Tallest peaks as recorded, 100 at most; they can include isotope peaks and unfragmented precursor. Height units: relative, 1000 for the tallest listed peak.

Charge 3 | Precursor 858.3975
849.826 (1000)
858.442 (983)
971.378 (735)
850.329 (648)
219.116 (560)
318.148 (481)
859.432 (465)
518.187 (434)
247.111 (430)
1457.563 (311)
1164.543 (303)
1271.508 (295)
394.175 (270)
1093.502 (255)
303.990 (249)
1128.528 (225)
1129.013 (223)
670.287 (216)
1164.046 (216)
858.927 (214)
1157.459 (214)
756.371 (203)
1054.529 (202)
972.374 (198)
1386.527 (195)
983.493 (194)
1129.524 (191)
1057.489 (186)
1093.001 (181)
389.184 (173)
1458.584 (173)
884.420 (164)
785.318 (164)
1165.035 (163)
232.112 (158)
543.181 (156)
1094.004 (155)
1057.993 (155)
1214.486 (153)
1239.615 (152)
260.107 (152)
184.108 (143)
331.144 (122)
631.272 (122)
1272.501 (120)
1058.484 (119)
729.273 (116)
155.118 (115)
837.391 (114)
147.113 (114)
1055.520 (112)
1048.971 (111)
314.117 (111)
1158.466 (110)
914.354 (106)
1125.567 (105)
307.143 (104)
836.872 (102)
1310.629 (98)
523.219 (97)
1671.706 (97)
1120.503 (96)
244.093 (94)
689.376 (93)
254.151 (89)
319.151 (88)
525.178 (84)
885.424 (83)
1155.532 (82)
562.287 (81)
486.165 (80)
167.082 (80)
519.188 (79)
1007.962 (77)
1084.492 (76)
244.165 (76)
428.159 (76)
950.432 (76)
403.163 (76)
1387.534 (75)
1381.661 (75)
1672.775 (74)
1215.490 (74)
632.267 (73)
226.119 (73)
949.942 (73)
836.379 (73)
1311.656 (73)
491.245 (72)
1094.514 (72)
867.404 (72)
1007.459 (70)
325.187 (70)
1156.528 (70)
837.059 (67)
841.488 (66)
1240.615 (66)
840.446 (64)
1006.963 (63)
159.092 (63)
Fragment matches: 147.113 is y1, 219.116 is a2, 247.111 is b2, 254.151 is b3-CH4SO, 318.148 is b3, 319.151 is b3 isotope, 325.187 is b4-CH4SO, 389.184 is b4, 403.163 is internal LC[Carbamidomethyl]E, 491.245 is y4, 562.287 is y5, 756.371 is y7, 837.059 is p-CH4SO+++, 837.391 is p-CH4SO+++ isotope, 867.404 is y8-NH3, 884.420 is y8, 885.424 is y8 isotope, 949.942 is y18++, 983.493 is y9, 1006.963 is y19++, 1007.459 is y19++ isotope, 1007.962 is y19++ 2nd isotope, 1048.971 is y20-NH3++, 1054.529 is y10, 1057.489 is y20++, 1057.993 is y20++ isotope, 1084.492 is y21-NH3++, 1093.001 is y21++, 1093.502 is y21++ isotope, 1094.004 is y21++ 2nd isotope, 1094.514 is y21++ 3rd isotope, 1125.567 is y11, 1128.528 is y22++, 1155.532 is y23-NH3++, 1164.046 is y23++, 1164.543 is y23++ isotope, 1165.035 is y23++ 2nd isotope, 1239.615 is y12, 1240.615 is y12 isotope, 1310.629 is y13, 1381.661 is y14
What it could be:
* M[Oxidation]VAAATNN[Deamidated]LC[Carbamidomethyl]EAANAAVQGHASQEK | 0.40
* M[Oxidation]VAAATN[Deamidated]NLC[Carbamidomethyl]EAANAAVQGHASQEK | 0.05
* M[Oxidation]VAAATNNLC[Carbamidomethyl]EAAN[Deamidated]AAVQGHASQEK | 0.05
Observed mass: 2572.171 Da

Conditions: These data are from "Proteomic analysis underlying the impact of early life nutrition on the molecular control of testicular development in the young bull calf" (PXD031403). Sample organism: Bos taurus. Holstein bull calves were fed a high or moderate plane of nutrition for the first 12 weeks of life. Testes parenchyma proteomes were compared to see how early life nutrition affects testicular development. Sample details: material: testes parenchyma. The proteins underwent trypsin digestion. Instrument used: Q Exactive. Fragmentation used: HCD.